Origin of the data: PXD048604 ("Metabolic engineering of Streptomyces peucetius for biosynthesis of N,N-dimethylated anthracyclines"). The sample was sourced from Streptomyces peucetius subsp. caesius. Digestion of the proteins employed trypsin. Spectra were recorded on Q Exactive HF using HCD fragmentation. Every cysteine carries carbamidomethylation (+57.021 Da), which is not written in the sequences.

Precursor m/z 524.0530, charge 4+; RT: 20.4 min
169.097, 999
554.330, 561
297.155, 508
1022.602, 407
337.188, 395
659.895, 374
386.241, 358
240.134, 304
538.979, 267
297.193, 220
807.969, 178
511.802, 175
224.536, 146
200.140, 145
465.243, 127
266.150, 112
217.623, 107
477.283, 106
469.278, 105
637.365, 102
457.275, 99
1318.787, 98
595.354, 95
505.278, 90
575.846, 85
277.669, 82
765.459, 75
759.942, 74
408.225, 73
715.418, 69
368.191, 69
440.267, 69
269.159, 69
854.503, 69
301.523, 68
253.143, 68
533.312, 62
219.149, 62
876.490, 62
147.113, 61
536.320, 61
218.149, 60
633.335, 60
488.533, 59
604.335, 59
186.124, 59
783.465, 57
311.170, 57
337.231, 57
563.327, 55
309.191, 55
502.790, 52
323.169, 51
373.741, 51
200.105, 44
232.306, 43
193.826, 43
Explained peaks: 169.097 (internal AP) | 554.330 (y6) | 297.155 (internal PAQ) | 1022.602 (y11) | 337.188 (internal APAP) | 659.895 (y14 2+) | 386.241 (y4) | 240.134 (b3) | 538.979 (y17 3+) | 297.193 (internal PAK) | 807.969 (y17 2+) | 511.802 (y11 2+) | 200.140 (y2-H2O) | 465.243 (internal PAPAQ) | 266.150 (internal PAP) | 469.278 (internal PAATK) | 457.275 (y5) | 1318.787 (y14) | 505.278 (internal PAPAPA) | 575.846 (y12 2+) | 277.669 (y6 2+) | 765.459 (y8-H2O) | 408.225 (b5) | 715.418 (y15-NH3 2+) | 368.191 (internal APAQ) | 440.267 (y14 3+) | 269.159 (y6-NH3 2+) | 854.503 (y9) | 147.113 (y1) | 536.320 (internal PAKPAA) | 218.149 (y2) | 488.533 (y21 4+) | 783.465 (y8) | 311.170 (b4) | 309.191 (y10 3+) | 502.790 (y11-H2O 2+)
Putative IDs:
#1 AAPAPAPAQPAKPAATKPAPAAK (near certain, 98%)
Molecular formula: C95H157N27O26 | Share of listed intensity explained: 82% | Cleavages seen: 16 of 22 | Neutral mass: 2092.183 Da | Residues whose order the peaks leave open: P7-Q9, P10-A11, T16-K17, P20-A21